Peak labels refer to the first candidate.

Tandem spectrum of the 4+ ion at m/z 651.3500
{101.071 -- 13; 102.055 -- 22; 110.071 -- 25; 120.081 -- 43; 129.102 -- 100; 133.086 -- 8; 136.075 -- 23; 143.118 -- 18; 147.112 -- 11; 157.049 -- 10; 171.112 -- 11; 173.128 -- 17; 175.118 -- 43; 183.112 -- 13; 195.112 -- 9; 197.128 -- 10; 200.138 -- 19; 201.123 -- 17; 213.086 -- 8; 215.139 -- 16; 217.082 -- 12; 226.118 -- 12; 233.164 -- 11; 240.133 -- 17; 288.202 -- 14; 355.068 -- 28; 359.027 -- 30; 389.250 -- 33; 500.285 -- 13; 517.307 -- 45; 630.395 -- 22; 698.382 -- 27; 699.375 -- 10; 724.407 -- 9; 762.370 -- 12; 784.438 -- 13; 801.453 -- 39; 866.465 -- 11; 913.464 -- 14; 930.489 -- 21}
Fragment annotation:
y1: 175.118
y2: 288.202
y3: 389.250
y4: 517.307
y5: 630.395
y7: 801.453
y8: 930.489
y4-NH3: 500.285
y7-NH3: 784.438
y8-NH3: 913.464
b2-H2O: 240.133
imm. Q: 101.071
imm. E: 102.055
Possible identities:
- KEEMDKLLDKISELEGNLQTLR [highly likely]
Modified residues: none | Precursor error: +1.0 ppm | Source protein: Neurabin-2 (PPP1R9B, Q96SB3) | Residues: 791-812 | Order taken from the database: K1-L14, G16-N17

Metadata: In terms of species, the sample is from Homo sapiens. The sample: material: peripheral blood mononuclear cells; treatment: untreated control; extract: nuclear proteins; method: Q Exactive LC-MS/MS. Digestion enzyme: trypsin. Precursor fragmentation: HCD.